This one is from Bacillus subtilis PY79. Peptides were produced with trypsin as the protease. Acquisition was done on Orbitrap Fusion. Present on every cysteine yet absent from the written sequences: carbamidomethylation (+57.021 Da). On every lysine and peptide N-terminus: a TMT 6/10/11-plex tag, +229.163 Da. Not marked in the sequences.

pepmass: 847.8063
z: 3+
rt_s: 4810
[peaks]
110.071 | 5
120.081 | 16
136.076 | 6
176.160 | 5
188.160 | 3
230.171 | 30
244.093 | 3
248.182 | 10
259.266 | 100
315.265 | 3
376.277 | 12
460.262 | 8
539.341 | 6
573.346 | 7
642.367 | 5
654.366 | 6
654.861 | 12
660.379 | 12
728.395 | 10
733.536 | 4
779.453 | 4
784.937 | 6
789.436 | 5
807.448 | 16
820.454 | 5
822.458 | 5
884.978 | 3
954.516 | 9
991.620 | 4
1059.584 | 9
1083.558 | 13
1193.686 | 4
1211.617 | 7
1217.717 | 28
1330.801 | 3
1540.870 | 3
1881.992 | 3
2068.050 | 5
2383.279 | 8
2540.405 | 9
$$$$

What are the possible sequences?
TELSFFEQLPEEEKK (prob. 0.99)

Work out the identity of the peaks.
{"imm(F)": 120.08, "cleaved tag": 230.17, "y1": 376.28, "b2": 460.26, "b3": 573.35, "b4-18": 642.37, "b4": 660.38, "y2": 733.54, "a5": 779.45, "b5-18": 789.44, "b5": 807.45, "b6": 954.52, "y4": 991.62, "b7": 1083.56, "b8": 1211.62, "y6": 1217.72, "y7": 1330.80}

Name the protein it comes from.
HPr kinase/phosphorylase (hprK, O34483), residues 58 to 72.

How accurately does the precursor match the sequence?
Theory gives m/z 847.8067; the error is then -0.5 ppm.